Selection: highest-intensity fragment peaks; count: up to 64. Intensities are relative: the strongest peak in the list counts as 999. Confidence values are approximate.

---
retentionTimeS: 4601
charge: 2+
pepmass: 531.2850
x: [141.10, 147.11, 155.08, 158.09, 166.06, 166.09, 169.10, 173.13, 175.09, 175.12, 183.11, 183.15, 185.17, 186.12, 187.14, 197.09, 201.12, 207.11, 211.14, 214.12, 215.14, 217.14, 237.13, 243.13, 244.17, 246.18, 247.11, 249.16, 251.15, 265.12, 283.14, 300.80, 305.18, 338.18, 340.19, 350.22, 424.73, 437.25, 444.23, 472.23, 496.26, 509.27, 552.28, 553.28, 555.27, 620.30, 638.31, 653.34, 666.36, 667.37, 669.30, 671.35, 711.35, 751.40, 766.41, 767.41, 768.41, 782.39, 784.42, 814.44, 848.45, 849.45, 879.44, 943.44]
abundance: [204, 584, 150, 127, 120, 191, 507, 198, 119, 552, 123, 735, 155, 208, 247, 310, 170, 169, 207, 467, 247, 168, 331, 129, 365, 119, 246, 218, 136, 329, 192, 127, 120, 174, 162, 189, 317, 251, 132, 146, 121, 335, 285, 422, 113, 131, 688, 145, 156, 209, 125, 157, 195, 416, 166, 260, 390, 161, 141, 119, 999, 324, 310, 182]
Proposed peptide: VNPIQ(+0.98)GFSAK
P(correct): 0.99
Formula: C48H76N12O15
Calculated monoisotopic mass: 1060.5553 Da
Error: +0.1 ppm
Share of listed intensity explained: 30%
Cleavages seen: 6 of 9
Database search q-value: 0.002
What each peak is: 147.11 -> y1, 186.12 -> a2, 197.09 -> b2-NH3, 201.12 -> y2-NH3, 214.12 -> b2, 305.18 -> y3, 340.19 -> internal PIQ(+0.98), 424.73 -> y8 2+, 509.27 -> y5, 620.30 -> y6-H2O, 638.31 -> y6, 751.40 -> y7, 848.45 -> y8

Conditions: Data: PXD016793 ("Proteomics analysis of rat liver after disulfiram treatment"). Source organism: Rattus norvegicus. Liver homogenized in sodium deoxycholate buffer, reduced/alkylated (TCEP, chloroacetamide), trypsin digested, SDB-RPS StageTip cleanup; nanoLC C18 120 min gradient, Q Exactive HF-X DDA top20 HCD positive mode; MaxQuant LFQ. Peptides were produced with trypsin as the protease. The method of fragmentation was HCD.